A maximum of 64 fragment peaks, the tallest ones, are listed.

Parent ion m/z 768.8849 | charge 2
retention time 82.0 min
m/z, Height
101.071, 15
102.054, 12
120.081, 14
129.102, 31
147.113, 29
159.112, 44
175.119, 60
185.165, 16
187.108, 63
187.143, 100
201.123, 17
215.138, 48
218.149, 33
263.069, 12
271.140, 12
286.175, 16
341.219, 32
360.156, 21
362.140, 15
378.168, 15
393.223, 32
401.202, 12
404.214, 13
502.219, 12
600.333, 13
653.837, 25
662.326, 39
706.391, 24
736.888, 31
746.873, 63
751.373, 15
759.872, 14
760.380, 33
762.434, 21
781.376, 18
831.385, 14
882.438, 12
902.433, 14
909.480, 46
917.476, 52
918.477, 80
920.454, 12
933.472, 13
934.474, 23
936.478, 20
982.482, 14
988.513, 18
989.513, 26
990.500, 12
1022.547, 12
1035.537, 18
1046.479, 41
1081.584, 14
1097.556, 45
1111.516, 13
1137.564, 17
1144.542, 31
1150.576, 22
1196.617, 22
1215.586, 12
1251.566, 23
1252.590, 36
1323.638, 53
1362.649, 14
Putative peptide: TERDVTEALEAFR (99%)
Elemental formula: C65H105N19O24 | Monoisotopic mass: 1535.7580 Da | Error: -1.8 ppm | Stretches of unproven order: T1-E2, T6-E7, L9-E10
Fragment annotation: 102.05 imm E | 120.08 imm F | 175.12 y1 | 393.22 y3 | 502.22 b4 | 653.84 y11^2 | 706.39 y6 | 759.87 p-H2O^2 | 760.38 p-NH3^2 | 831.39 b7 | 902.43 b8 | 918.48 y8-H2O | 936.48 y8 | 1035.54 y9 | 1144.54 b10 | 1150.58 y10 | 1215.59 b11 | 1362.65 b12
Likely interfering peptide: TIADDIKDVYGEAK (2+, m/z 769.39): 147.11 y1 | 215.14 b2 | 218.15 y2 | 286.18 b3 | 401.20 b4 | 404.21 y4 | 781.38 y7 | 1022.55 y9 | 1323.64 y12

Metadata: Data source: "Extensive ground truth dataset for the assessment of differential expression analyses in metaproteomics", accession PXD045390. The proteins were cleaved with trypsin. These are HCD spectra acquired on Orbitrap Exploris 480.